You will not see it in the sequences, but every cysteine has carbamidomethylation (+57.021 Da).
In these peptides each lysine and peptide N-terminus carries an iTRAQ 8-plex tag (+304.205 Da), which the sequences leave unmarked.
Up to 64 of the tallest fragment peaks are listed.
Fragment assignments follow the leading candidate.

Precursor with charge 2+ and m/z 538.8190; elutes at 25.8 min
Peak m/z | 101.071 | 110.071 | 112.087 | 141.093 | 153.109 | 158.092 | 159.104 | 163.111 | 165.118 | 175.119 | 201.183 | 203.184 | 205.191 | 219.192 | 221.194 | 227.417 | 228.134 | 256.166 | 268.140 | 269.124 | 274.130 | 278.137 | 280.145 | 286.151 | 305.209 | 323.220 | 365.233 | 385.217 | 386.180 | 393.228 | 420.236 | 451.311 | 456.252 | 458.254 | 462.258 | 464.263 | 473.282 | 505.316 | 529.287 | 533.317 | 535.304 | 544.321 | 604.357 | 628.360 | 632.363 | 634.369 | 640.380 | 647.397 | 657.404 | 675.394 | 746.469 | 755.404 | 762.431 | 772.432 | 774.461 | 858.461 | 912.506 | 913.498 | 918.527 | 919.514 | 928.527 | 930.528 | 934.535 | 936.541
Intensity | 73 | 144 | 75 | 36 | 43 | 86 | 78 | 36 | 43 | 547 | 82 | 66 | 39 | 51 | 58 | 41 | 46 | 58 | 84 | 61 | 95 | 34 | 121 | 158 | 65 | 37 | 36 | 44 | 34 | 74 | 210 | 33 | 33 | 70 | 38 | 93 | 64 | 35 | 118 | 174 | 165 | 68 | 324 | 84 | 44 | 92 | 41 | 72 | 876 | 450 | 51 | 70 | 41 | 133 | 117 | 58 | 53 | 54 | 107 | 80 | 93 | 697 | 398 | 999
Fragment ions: {"657.404": "y6", "175.119": "y1", "675.394": "b4", "604.357": "b3", "420.236": "b1", "533.317": "b2", "286.151": "y2-NH3", "774.461": "b5", "158.092": "y1-NH3", "112.087": "imm R-NH3", "101.071": "imm Q", "647.397": "a4", "544.321": "y5", "305.209": "cleaved tag", "473.282": "y4", "256.166": "int(LAA)", "746.469": "a5", "385.217": "y3-NH3", "640.380": "y6-NH3", "505.316": "a2", "456.252": "y4-NH3"}
Rank 1: DLAAVQR 0.99
Formula: C39[13C]7H81N14[15N]O14
Monoisotopic mass: 1075.6293 Da
Error: -5.4 ppm
Share of listed intensity explained: 43%
Cleavages seen: 6 of 6
Observed mass: 1075.623 Da

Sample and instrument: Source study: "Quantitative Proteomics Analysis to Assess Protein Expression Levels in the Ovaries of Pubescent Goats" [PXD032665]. The sample is from Capra hircus. Conditions of this sample: strain: Anhui white goat; material: ovary; itraq mix: prepubertal and pubertal ovaries. Peptides were generated by digestion with trypsin. Mass spectrometer used: Q Exactive HF.